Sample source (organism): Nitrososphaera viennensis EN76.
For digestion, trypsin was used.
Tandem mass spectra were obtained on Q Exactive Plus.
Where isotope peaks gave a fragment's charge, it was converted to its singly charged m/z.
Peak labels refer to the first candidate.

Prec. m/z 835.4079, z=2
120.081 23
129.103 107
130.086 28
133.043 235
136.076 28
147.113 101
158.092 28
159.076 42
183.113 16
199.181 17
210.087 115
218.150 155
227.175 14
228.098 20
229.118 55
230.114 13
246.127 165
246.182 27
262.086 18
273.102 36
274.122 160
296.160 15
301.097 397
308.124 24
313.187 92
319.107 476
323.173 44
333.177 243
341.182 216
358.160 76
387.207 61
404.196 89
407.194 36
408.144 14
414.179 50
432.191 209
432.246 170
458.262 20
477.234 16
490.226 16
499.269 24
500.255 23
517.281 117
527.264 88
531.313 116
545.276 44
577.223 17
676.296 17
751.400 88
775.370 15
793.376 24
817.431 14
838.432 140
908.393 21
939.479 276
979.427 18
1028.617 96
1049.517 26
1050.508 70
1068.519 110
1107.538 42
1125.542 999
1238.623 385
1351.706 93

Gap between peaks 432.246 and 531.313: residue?
gap=99.067; residue=valine (V); residue mass=99.068

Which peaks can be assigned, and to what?
y1 (147.113), y2 (218.150), y3 (333.177), y4 (432.246), y5 (531.313), y7 (751.400), y8 (838.432), y9 (939.479), y10 (1068.519), y11 (1125.542), y12 (1238.623), y13 (1351.706), b2 (159.076), b3 (319.107), b4 (432.191), b5 (545.276), y1-H2O (129.103), y1-NH3 (130.086), y10-H2O (1050.508), y11-H2O (1107.538), b3-H2O (301.097), b4-H2O (414.179), b5-H2O (527.264), a4 (404.196), a5 (517.281), int LL-CO (199.181), int LL (227.175), int C[Carbamidomethyl]L-CO (246.127), int TC[Carbamidomethyl] (262.086), int C[Carbamidomethyl]L (274.122), int SGY (308.124), int C[Carbamidomethyl]LL (387.207), int SGYV (407.194), int YVVD (477.234), imm(C(cam)) (133.043), imm(Y) (136.076)

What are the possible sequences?
GTC[Carbamidomethyl]LLGETSGYVVDAK (secure, 99%)